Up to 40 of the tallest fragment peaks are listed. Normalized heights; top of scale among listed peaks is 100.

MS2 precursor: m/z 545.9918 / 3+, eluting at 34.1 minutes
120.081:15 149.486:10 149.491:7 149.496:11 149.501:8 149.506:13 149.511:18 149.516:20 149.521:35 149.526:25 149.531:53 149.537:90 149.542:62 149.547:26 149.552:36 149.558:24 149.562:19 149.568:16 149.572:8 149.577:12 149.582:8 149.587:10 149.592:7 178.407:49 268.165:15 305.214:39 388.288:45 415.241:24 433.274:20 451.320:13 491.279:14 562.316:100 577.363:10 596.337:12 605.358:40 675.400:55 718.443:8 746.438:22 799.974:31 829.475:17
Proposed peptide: [TMTpro]-DAALATALGD[Dehydrated]K[TMTpro]
Estimated probability: 0.85
Mods: a TMTpro tag on the N-terminus, dehydration on D10 and a TMTpro tag on K11
Monoisotopic mass: 1634.9489 Da
Protein match: Lamin-B1 (LMNB1, P20700)
Residues: 146-156
Taxon: Homo sapiens
Precursor neutral mass: 1634.954 Da
Order not shown by the fragments: D1-A2, T6-A7, G9-D10
Assignments: 562.316 [b3+], 675.400 [b4+], 605.358 [y3+], 305.214 [whole tag], 746.438 [b5+], 829.475 [b6-H2O+], 491.279 [b2+], 451.320 [y1+], 718.443 [y4+]

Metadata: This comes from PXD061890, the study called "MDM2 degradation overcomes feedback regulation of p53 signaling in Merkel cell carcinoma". Taxonomy: Homo sapiens. The peptides come from proteins digested with trypsin. For these measurements the instrument was Orbitrap Fusion Lumos and fragmentation was done by HCD.